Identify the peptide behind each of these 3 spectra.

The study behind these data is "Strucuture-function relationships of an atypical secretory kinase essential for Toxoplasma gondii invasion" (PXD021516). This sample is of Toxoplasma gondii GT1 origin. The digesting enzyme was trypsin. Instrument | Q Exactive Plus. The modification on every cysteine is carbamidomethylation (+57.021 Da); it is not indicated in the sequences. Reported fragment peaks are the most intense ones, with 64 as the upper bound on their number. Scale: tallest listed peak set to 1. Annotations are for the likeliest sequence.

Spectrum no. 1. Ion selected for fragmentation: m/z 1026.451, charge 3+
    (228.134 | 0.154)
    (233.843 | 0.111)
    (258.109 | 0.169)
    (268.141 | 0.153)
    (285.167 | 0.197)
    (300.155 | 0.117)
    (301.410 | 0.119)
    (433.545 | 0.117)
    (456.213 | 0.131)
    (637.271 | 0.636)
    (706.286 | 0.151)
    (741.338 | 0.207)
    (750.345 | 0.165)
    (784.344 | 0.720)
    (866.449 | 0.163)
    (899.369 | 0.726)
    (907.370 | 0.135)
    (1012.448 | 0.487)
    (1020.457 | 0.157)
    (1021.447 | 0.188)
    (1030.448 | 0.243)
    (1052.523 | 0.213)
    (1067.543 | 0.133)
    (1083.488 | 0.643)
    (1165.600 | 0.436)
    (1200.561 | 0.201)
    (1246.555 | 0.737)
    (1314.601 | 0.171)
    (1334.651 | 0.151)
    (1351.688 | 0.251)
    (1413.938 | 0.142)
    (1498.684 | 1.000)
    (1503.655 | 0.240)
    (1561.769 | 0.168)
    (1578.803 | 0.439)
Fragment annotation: 637.271 is y6, 784.344 is y7, 899.369 is y8, 1012.448 is y9, 1083.488 is y10, 1246.555 is y11, 1503.655 is y14, 706.286 is b6, 907.370 is b8, 1020.457 is b9, 1200.561 is b11-18, 228.134 is internal NL, 258.109 is internal GAE, 300.155 is internal AEV, 456.213 is internal PTGAE
Best candidate: MLDSCVSNLPTGAEVGEAYAIDFGGSTCR
Confidence in the match: probable, 90%
Bonds covered: 10 of 28; Protein: Hexokinase (HXK, Q969A8); Protein positions: 64-92

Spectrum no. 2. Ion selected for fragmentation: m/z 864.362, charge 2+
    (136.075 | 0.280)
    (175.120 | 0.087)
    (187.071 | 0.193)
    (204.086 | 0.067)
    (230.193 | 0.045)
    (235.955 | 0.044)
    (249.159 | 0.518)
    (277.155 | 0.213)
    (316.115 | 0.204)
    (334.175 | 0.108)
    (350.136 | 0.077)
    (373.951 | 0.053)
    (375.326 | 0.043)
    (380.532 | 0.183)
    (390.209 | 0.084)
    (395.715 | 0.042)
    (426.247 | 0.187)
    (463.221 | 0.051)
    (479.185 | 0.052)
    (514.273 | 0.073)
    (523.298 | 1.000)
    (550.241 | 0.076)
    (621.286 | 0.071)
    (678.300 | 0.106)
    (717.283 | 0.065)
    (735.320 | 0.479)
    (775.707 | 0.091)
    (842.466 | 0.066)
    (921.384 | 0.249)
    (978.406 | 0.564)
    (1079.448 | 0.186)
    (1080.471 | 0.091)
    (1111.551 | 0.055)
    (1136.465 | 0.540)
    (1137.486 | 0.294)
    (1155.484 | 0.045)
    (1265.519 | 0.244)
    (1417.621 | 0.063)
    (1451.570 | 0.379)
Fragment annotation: 175.120 is y1, 390.209 is y3, 550.241 is y4, 621.286 is y5, 678.300 is y6, 735.320 is y7, 921.384 is y9, 978.406 is y10, 1079.448 is y11, 1136.465 is y12, 1265.519 is y13, 1451.570 is y15, 277.155 is b2, 334.175 is b3, 463.221 is b4, 717.283 is y15-18(2+), 249.159 is a2, 187.071 is internal GE, 316.115 is internal GEE, 350.136 is internal YGE, 136.075 is imm. Y
Best candidate: LYGEEGTGGEGGACSQR
Confidence in the match: confident, 99%
Bonds covered: 13 of 16; Protein: Ubiquitin carboxyl-terminal hydrolase family 2 protein (TGGT1_289330, S7UQR8); Protein positions: 1058-1074

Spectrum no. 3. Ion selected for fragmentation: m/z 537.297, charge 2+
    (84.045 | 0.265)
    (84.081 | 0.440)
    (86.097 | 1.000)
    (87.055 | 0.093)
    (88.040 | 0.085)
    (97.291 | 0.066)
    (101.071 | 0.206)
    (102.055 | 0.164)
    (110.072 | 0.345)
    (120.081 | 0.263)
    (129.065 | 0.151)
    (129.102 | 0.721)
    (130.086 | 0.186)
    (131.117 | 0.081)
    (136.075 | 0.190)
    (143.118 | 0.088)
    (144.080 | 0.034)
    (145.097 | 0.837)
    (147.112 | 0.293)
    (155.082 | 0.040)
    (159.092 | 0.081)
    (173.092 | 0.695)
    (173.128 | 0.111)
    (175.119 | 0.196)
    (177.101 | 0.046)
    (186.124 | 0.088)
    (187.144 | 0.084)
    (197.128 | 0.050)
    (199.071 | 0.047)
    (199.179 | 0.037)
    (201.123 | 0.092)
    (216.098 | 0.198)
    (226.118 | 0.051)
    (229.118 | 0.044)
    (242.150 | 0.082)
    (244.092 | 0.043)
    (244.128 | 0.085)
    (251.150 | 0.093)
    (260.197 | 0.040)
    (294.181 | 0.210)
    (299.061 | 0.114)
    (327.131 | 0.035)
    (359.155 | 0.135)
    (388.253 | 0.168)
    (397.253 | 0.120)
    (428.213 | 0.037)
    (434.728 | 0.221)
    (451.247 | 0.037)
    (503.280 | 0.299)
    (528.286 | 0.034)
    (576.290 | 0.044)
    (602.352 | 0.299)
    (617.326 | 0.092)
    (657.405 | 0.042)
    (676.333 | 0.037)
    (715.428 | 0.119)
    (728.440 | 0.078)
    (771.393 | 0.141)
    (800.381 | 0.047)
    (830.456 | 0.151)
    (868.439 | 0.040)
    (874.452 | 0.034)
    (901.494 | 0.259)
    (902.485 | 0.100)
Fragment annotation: 147.112 is y1, 260.197 is y2, 388.253 is y4, 503.280 is y5, 602.352 is y6, 715.428 is y7, 830.456 is y8, 901.494 is y9, 451.247 is y9(2+), 173.092 is b2, 244.128 is b3, 359.155 is b4, 129.102 is y1-18, 130.086 is y1-17, 155.082 is b2-18, 226.118 is b3-18, 145.097 is a2, 528.286 is precursor-18(2+), 101.071 is internal GA-28, 129.065 is internal GA, 201.123 is internal DI-28, 229.118 is internal DI, 242.150 is internal GAL, 244.092 is internal N[+0.9840]GA, 84.081 is imm. K-17, 86.097 is imm. L/I, 88.040 is imm. D
Best candidate: TAADIVN[+0.9840]GALK
Confidence in the match: confident, 99%
Bonds covered: 8 of 10; Protein: Putative proliferation-associated protein 2G4 (TGGT1_279390, A0A125YVJ6); Protein positions: 85-95